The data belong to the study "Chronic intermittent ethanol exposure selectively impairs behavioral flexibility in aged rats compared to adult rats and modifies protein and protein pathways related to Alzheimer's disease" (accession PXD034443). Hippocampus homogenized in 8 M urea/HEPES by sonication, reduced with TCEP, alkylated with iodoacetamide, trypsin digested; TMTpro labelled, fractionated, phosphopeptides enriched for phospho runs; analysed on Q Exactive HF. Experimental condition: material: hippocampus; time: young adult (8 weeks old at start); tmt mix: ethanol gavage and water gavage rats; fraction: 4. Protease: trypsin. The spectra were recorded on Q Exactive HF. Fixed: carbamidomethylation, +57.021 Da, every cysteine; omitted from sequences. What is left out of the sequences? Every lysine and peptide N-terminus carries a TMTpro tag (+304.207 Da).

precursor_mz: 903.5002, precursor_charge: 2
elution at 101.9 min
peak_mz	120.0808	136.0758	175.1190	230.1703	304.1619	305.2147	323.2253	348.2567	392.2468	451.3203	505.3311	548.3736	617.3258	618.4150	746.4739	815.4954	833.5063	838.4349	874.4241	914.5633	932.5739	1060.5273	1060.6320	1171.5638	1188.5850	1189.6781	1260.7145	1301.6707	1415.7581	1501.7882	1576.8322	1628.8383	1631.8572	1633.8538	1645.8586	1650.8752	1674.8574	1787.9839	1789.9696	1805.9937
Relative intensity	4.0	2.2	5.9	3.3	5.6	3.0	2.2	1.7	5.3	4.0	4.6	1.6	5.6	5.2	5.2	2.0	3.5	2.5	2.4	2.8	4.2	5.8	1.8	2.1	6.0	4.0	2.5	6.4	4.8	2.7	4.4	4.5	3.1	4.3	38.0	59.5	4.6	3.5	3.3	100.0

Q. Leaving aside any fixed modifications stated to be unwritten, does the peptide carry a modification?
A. None.

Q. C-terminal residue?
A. Arginine, symbol R.

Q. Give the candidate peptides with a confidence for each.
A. SLLQSVQEALEER - very strong

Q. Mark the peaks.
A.
175.1190 y1
304.1619 y2
617.3258 y5
874.4241 y7
1060.5273 y9
1188.5850 y10
1301.6707 y11
392.2468 b1
505.3311 b2
618.4150 b3
746.4739 b4
833.5063 b5
932.5739 b6
1060.6320 b7
1189.6781 b8
1260.7145 b9
1171.5638 y10-NH3
815.4954 b5-H2O
914.5633 b6-H2O
1805.9937 precursor
305.2147 tag ion